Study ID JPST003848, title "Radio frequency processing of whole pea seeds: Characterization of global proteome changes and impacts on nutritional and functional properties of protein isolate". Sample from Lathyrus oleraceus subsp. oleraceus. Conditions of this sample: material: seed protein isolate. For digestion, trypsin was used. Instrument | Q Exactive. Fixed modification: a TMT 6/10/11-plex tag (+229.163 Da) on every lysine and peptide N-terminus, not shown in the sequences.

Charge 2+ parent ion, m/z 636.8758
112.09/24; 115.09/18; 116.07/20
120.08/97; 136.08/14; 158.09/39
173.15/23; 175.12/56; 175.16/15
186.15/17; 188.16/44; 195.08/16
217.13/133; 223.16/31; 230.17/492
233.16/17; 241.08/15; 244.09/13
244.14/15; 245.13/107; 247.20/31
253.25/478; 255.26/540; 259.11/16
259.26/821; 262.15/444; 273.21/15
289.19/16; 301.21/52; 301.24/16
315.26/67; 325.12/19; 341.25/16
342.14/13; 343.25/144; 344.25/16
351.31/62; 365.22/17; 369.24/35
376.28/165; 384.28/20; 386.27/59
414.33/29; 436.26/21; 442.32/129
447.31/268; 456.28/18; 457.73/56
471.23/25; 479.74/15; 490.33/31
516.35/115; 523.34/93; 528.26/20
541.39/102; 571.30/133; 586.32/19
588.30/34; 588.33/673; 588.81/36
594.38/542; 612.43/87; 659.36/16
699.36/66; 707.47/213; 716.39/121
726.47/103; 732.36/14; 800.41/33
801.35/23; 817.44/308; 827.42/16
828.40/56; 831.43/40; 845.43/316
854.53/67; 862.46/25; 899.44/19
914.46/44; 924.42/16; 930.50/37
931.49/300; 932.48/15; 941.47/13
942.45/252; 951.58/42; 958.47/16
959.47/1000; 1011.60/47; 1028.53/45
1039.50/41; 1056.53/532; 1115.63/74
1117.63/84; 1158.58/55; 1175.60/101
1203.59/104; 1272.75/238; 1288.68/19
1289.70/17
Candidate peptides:
  LVVANIGDSR, fairly confident, 90%
Chemical formula: C52[13C]4H98N15[15N]O17; Calculated monoisotopic mass: 1271.7400 Da; Bond coverage: 7 of 9; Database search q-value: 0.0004; From protein: protein-serine/threonine phosphatase (KIW84_044255, A0A9D4XI04); Position in protein: 145-154; Observed mass: 1271.737 Da; Residues the ladder does not order: I6-D8
Fragment annotation: 112.09 [imm(R-NH3)], 158.09 [y1-NH3], 175.12 [y1], 230.17 [intact tag], 244.14 [y2-H2O], 262.15 [y2], 315.26 [a1], 343.25 [b1], 414.33 [a2], 442.32 [b2], 541.39 [b3], 612.43 [b4], 726.47 [b5], 732.36 [y7], 831.43 [y8], 930.50 [y9], 1011.60 [b8], 1272.75 [precursor]